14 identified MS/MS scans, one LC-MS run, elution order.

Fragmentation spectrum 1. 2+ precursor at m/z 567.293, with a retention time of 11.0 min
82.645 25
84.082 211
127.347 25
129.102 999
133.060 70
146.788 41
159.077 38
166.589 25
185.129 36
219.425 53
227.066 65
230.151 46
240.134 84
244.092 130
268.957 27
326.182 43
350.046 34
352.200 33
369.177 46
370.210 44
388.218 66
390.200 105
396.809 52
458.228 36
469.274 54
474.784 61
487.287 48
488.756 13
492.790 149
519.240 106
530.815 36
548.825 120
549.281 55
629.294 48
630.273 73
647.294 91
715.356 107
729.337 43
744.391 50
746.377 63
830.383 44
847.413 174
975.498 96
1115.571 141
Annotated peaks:
- 133.060: y1 +N
- 390.200: y3 +KE
- 519.240: y4 +E
- 647.294: y5 +Q
- 746.377: y6 +V
- 847.413: y7 +T
- 975.498: y8 +K
- 159.077: b2 +GT
- 388.218: b4 +KT
- 487.287: b5 +V
- 744.391: b7 +QE
- 244.092: y2-H2O
- 629.294: y5-H2O
- 630.273: y5-NH3
- 729.337: y6-NH3
- 830.383: y7-NH3
- 370.210: b4-H2O
- 469.274: b5-H2O
- 84.082: immonium K-NH3
Sequence: GTKTVQEKEN
Reliability: confident, 99%
Chemical formula: C46H80N14O19
Neutral mass: 1132.571 Da

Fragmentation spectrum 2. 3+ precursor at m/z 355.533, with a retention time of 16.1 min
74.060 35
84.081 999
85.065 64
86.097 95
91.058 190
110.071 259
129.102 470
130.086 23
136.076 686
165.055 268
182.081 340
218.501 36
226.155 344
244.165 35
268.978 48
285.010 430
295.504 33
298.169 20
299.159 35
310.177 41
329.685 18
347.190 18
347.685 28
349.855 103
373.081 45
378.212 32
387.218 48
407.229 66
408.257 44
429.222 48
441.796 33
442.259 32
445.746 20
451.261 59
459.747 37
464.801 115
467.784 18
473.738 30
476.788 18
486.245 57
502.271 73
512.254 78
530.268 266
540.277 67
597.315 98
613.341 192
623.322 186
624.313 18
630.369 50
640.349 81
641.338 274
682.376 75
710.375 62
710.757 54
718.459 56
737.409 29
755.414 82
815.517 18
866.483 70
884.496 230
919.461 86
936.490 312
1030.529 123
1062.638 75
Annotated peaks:
- 182.081: y1 +Y
- 310.177: y2 +K
- 407.229: y3 +P
- 936.490: y8
- 329.685: b6++
- 755.414: b7 +P
- 378.212: b7++
- 442.259: b8++ +K
- 919.461: y8-NH3
- 459.747: y8-H2O++
- 640.349: b6-H2O
- 641.338: b6-NH3
- 737.409: b7-H2O
- 866.483: b8-NH3
- 349.855: p-NH3+++
- 429.222: int. TRGN
- 74.060: immonium T
- 84.081: immonium K-NH3
- 136.076: immonium Y
Sequence: KTRGNTPKY
Reliability: confident, 98%
Chemical formula: C46H77N15O14
Neutral mass: 1063.577 Da

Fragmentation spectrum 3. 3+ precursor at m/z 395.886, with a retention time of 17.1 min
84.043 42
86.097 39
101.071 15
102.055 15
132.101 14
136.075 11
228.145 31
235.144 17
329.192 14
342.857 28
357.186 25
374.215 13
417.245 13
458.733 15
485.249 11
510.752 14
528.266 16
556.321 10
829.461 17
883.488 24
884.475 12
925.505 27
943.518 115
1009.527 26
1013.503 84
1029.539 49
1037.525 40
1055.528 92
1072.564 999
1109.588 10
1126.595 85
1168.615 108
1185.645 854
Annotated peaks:
- 132.101: y1 +L
- 417.245: y3 +RE
- 829.461: y6 +QQR
- 1029.539: y8 +AE
- 228.145: b2 +RA
- 357.186: b3 +E
- 485.249: b4 +Q
- 925.505: b7 +QRR
- 556.321: y4-NH3
- 1037.525: b8-NH3
- 329.192: a3
- 1185.645: p
- 84.043: immonium E-H2O
- 86.097: immonium L/I
- 101.071: immonium Q
- 102.055: immonium E
Sequence: RAEQQRREL
Reliability: fairly confident, 90%
Chemical formula: C47H84N20O16
Neutral mass: 1184.636 Da

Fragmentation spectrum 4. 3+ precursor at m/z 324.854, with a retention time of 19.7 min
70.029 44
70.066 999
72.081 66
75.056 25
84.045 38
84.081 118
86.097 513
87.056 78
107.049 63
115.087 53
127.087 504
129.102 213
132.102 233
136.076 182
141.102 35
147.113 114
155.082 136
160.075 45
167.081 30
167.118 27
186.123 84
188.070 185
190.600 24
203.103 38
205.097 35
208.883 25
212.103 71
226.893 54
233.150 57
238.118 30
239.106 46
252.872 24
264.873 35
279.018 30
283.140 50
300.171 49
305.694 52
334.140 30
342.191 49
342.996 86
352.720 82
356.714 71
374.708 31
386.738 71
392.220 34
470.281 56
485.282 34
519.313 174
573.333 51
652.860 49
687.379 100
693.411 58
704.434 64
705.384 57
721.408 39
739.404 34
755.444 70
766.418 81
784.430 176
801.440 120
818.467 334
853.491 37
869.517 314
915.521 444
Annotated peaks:
- 132.102: y1 +L
- 233.150: y2 +T
- 519.313: y5 +GKT
- 704.434: y7 +GK
- 352.720: y7++
- 818.467: y8 +N
- 915.521: y9 +P
- 155.082: b2 +GP
- 801.440: y8-NH3
- 127.087: a2
- 186.123: int. GK
- 203.103: int. TT
- 212.103: int. PN
- 70.066: immonium P
- 84.081: immonium K-NH3
- 86.097: immonium L/I
- 87.056: immonium N
Sequence: GPNGKGKTTL
Reliability: confident, 99%
Chemical formula: C41H73N13O14
Neutral mass: 971.540 Da

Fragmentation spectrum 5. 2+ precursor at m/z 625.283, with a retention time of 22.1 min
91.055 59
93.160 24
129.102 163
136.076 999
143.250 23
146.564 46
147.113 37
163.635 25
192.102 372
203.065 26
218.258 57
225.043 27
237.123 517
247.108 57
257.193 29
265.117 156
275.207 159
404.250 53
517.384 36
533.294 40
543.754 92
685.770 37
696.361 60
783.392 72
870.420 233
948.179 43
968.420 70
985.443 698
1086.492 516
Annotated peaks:
- 147.113: y1 +K
- 275.207: y2 +K
- 404.250: y3 +E
- 533.294: y4 +E
- 696.361: y5 +Y
- 783.392: y6 +S
- 870.420: y7 +S
- 985.443: y8 +D
- 1086.492: y9 +T
- 543.754: y9++
- 265.117: b2 +YT
- 129.102: y1-H2O
- 968.420: y8-NH3
- 247.108: b2-H2O
- 237.123: a2
- 203.065: int. DS
- 136.076: immonium Y
Sequence: YTDSSYEEKK
Reliability: confident, 99%
Chemical formula: C54H80N12O22
Neutral mass: 1248.551 Da

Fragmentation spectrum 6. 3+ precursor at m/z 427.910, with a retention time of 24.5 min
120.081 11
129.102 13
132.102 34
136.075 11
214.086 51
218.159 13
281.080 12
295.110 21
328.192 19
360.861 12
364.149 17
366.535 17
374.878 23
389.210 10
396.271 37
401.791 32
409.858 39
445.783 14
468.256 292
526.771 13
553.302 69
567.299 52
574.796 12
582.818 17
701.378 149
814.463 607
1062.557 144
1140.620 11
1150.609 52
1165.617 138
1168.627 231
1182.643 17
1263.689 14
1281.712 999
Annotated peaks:
- 132.102: y1 +L
- 814.463: y8
- 1182.643: y11 +PRD
- 468.256: b4
- 1150.609: b11
- 1165.617: y11-NH3
- 582.818: y11-H2O++
- 1062.557: b10-NH3
- 567.299: b11-NH3++
- 1281.712: p
Sequence: VPRDGRRAGNAL
Reliability: fairly confident, 90%
Chemical formula: C52H92N22O16
Neutral mass: 1280.708 Da

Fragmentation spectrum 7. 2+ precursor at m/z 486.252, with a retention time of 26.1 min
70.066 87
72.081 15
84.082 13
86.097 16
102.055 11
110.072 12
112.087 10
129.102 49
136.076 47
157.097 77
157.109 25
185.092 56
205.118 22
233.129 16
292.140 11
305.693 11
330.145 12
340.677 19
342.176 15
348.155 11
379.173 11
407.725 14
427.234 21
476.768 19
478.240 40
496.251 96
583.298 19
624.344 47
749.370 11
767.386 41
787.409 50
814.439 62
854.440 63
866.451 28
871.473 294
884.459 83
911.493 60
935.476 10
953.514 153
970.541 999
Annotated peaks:
- 205.118: y2 +SV
- 342.176: y3 +H
- 496.251: y5 +PG
- 624.344: y6 +K
- 787.409: y7 +Y
- 884.459: y8 +P
- 185.092: b2 +SP
- 348.155: b3 +Y
- 767.386: b7
- 478.240: y5-H2O
- 866.451: y8-H2O
- 330.145: b3-H2O
- 749.370: b7-H2O
- 157.097: a2
- 292.140: int. PGH
- 379.173: int. PGHS
- 70.066: immonium P
- 72.081: immonium V
- 84.082: immonium K-NH3
- 110.072: immonium H
- 136.076: immonium Y
Sequence: SPYKPGHSV
Reliability: confident, 99%
Chemical formula: C44H66N12O13
Neutral mass: 970.489 Da

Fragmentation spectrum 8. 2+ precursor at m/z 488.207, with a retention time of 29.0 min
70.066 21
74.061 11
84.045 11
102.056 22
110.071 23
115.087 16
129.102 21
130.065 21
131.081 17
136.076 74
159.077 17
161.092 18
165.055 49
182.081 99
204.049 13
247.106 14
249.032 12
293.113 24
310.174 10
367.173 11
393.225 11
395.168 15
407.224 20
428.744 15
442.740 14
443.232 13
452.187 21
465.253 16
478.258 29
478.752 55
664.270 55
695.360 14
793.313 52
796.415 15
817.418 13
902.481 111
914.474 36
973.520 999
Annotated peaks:
- 182.081: y1 +Y
- 310.174: y2 +K
- 159.077: b2 +AS
- 131.081: a2
- 136.076: immonium Y
Sequence: ASSSSMDKY
Reliability: fairly confident, 90%
Chemical formula: C39H62N10O17S
Neutral mass: 974.399 Da

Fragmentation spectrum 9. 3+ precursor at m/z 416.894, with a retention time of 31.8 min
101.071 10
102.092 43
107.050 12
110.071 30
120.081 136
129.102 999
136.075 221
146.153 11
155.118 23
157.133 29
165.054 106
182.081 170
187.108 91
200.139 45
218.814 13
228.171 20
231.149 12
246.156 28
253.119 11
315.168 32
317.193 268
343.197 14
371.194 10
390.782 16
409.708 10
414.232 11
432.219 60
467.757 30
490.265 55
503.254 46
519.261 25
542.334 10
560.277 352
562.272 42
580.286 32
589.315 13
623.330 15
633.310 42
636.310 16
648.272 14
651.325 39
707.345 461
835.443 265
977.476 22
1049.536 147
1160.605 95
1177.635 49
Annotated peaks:
- 246.156: y2 +RA
- 317.193: y3 +A
- 432.219: y4 +D
- 503.254: y5 +A
- 560.277: y6 +G
- 707.345: y7 +F
- 835.443: y8 +K
- 467.757: y9++ +V
- 1049.536: y10 +D
- 1177.635: y11 +K
- 589.315: y11++
- 200.139: b2 +AK
- 315.168: b3 +D
- 414.232: b4 +V
- 542.334: b5 +K
- 409.708: y8-NH3++
- 1160.605: y11-NH3
- 228.171: int. VK
- 343.197: int. KDV
- 490.265: int. DVKF
- 120.081: immonium F
Sequence: AKDVKFGADARA
Reliability: confident, 99%
Chemical formula: C54H89N17O17
Neutral mass: 1247.660 Da

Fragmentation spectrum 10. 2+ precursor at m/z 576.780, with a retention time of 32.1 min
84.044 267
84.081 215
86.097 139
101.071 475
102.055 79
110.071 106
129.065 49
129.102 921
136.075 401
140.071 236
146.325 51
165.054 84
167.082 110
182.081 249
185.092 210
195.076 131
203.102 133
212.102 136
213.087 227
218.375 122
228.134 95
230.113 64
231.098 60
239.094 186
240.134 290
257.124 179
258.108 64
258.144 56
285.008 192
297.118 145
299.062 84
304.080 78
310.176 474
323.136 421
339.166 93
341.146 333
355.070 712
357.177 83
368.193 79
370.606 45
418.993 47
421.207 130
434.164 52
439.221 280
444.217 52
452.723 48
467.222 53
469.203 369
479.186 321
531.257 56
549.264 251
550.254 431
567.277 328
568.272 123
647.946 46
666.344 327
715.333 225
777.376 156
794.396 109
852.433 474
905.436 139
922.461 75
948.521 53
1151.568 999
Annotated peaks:
- 182.081: y1 +Y
- 310.176: y2 +K
- 439.221: y3 +E
- 567.277: y4 +Q
- 666.344: y5 +V
- 922.461: y7 +QQ
- 231.098: b2 +ET
- 421.207: y3-H2O
- 549.264: y4-H2O
- 550.254: y4-NH3
- 777.376: y6-NH3
- 905.436: y7-NH3
- 213.087: b2-H2O
- 341.146: b3-H2O
- 469.203: b4-H2O
- 102.055: a1
- 203.102: a2
- 568.272: p-NH3++
- 339.166: int. VQE-H2O
- 357.177: int. VQE
- 84.044: immonium E-H2O
- 84.081: immonium K-NH3
- 101.071: immonium Q
- 136.075: immonium Y
Sequence: ETQQVQEKY
Reliability: confident, 99%
Chemical formula: C49H77N13O19
Neutral mass: 1151.545 Da

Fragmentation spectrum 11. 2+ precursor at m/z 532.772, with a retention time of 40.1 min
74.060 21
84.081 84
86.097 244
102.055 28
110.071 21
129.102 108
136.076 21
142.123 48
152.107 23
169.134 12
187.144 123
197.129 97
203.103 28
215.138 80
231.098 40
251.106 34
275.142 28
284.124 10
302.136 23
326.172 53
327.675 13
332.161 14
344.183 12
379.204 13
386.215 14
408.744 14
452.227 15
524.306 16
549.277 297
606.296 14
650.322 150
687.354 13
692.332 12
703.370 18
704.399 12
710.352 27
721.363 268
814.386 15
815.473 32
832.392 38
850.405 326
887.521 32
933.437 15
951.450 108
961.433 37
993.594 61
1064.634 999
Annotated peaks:
- 452.227: y3 +NRY
- 549.277: y4 +P
- 275.142: y4++
- 650.322: y5 +T
- 721.363: y6 +A
- 850.405: y7 +E
- 951.450: y8 +T
- 215.138: b2 +LT
- 344.183: b3 +E
- 832.392: y7-H2O
- 933.437: y8-H2O
- 197.129: b2-H2O
- 326.172: b3-H2O
- 187.144: a2
- 203.103: int. TE-CO
- 231.098: int. TE
- 284.124: int. TEA-H2O
- 302.136: int. TEA
- 74.060: immonium T
- 86.097: immonium L/I
- 102.055: immonium E
- 136.076: immonium Y
Sequence: LTEATPNRY
Reliability: confident, 99%
Chemical formula: C46H73N13O16
Neutral mass: 1063.529 Da

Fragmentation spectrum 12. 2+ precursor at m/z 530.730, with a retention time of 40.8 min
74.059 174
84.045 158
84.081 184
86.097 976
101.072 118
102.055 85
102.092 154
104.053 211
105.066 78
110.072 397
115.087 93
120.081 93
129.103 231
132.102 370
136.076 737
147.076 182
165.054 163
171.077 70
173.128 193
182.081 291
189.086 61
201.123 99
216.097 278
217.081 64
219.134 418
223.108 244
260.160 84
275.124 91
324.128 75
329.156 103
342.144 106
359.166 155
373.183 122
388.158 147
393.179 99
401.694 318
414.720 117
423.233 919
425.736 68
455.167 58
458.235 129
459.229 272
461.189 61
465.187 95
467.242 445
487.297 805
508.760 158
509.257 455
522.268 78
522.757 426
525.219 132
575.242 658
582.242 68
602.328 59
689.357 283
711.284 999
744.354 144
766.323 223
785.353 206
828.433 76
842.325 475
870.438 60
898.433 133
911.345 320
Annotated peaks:
- 132.102: y1 +L
- 219.134: y2 +S
- 388.158: b3 +SYH
- 525.219: b4 +H
- 582.242: b5 +G
- 711.284: b6 +E
- 842.325: b7 +M
- 201.123: y2-H2O
- 911.345: b8-H2O
- 223.108: a2
- 324.128: int. HGE
- 455.167: int. HGEM
- 461.189: int. HHGE
- 84.045: immonium E-H2O
- 86.097: immonium L/I
- 102.055: immonium E
- 104.053: immonium M
- 110.072: immonium H
- 136.076: immonium Y
Sequence: SYHHGEMSL
Reliability: confident, 99%
Chemical formula: C45H65N13O15S
Neutral mass: 1059.445 Da

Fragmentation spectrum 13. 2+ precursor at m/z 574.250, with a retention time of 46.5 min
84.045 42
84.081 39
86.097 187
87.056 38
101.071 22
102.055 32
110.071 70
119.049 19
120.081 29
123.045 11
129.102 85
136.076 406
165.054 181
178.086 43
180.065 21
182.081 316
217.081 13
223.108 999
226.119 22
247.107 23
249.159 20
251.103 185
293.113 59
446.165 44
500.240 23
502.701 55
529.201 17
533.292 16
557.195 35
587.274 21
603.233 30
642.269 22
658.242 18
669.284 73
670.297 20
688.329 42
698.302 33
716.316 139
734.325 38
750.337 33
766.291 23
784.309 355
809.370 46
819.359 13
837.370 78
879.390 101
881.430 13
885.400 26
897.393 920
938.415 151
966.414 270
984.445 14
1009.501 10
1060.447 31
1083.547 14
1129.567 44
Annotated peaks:
- 182.081: y1 +Y
- 669.284: y5
- 784.309: y6 +D
- 897.393: y7 +I
- 1060.447: y8 +Y
- 251.103: b2 +SY
- 750.337: b6
- 837.370: b7 +S
- 966.414: b8 +E
- 293.113: y2-H2O
- 766.291: y6-H2O
- 879.390: y7-H2O
- 819.359: b7-H2O
- 223.108: a2
- 938.415: a8
- 217.081: int. SE
- 84.045: immonium E-H2O
- 86.097: immonium L/I
- 102.055: immonium E
- 136.076: immonium Y
Sequence: SYIDRDSEY
Reliability: confident, 99%
Chemical formula: C49H70N12O20
Neutral mass: 1146.485 Da

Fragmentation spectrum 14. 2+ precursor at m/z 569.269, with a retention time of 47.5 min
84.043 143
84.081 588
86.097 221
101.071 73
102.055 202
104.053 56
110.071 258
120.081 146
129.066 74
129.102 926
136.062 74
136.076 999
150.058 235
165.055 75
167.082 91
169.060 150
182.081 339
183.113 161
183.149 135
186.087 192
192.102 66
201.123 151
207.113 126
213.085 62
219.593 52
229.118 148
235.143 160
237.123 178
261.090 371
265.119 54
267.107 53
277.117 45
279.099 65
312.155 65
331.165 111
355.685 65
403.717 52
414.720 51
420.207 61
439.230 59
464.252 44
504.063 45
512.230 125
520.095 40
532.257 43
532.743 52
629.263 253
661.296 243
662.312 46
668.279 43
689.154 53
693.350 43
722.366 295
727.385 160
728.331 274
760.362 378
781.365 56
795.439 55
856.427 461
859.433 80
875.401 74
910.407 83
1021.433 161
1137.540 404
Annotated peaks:
- 150.058: y1 +M
- 279.099: y2 +E
- 532.257: b4
- 661.296: b5 +E
- 760.362: b6 +V
- 859.433: b7 +V
- 261.090: y2-H2O
- 795.439: b7-CH4SO
- 84.043: immonium E-H2O
- 84.081: immonium K-NH3
- 101.071: immonium Q
- 102.055: immonium E
- 104.053: immonium M
Sequence: KM[Oxidation]QQEVVEM
Reliability: fairly confident, 90%
Chemical formula: C46H80N12O17S2
Neutral mass: 1136.523 Da

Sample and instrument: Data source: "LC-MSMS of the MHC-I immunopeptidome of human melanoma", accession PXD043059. Sample source (organism): Homo sapiens. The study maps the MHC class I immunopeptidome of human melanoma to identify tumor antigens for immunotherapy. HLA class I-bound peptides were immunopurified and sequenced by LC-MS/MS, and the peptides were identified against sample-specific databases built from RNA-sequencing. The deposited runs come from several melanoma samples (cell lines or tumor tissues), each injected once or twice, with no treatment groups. Sample conditions: extract: MHC class I immunoprecipitated peptides. Which protease was used? None; the peptides were measured undigested. The instrument in this experiment was orbitrap.